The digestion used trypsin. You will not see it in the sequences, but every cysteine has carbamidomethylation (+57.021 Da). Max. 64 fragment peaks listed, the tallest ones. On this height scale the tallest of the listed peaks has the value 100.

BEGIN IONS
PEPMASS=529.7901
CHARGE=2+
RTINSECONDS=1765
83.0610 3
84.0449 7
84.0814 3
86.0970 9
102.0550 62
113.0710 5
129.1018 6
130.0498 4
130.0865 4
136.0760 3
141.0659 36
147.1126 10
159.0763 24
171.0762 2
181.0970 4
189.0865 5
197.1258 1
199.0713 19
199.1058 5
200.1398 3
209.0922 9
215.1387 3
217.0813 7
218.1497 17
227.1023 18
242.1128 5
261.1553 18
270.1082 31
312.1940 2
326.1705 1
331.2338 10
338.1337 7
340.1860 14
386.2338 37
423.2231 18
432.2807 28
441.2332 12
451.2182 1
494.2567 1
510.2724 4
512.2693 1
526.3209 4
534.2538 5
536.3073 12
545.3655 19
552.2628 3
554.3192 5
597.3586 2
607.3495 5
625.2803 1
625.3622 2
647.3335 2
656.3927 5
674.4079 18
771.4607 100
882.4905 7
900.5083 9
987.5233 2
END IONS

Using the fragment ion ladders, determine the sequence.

Neutral precursor mass: 1057.566 Da, from m/z 529.7901 at charge 2+.

y series, C-terminal end first, starting from the mass of water plus a proton (19.018):
y1 147.1126: +128.0948 = K
y2 218.1497: +71.0371 = A
y3 331.2338: +113.0841 = L/I
y4 432.2807: +101.0469 = T
y5 545.3655: +113.0848 = L/I
y6 674.4079: +129.0424 = E
y7 771.4607: +97.0528 = P
y8 900.5083: +129.0476 = E
How far from the last y ion to MH+? 158.06 = possibly A + S, or G + T

These steps get as far as [158.06 Da]EPELTLAK, leaving the gaps open. Each L may be isoleucine.

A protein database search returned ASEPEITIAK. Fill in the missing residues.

158.06 = AS (calculated 158.069)
Its calculated mass is 1057.566 Da, and the precursor gives 1057.566.

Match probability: 0.99
What each peak is:
y1: 147.1126
y2: 218.1497
y3: 331.2338
y4: 432.2807
y5: 545.3655
y6: 674.4079
y7: 771.4607
y7^2: 386.2338
y8: 900.5083
b2: 159.0763
y1-H2O: 129.1018
y1-NH3: 130.0865
y2-H2O: 200.1398
y6-H2O: 656.3927
y8-H2O: 882.4905
b2-H2O: 141.0659
b3-H2O: 270.1082
internal SE-CO: 189.0865
internal SE-H2O: 199.0713
internal EP-CO: 199.1058
internal EP-H2O: 209.0922
internal IT: 215.1387
internal SE: 217.0813
internal EP: 227.1023
internal PEI: 340.1860
internal PEIT: 441.2332
internal PEITI: 554.3192
imm. E-H2O: 84.0449
imm. K-NH3: 84.0814
imm. L/I: 86.0970
imm. E: 102.0550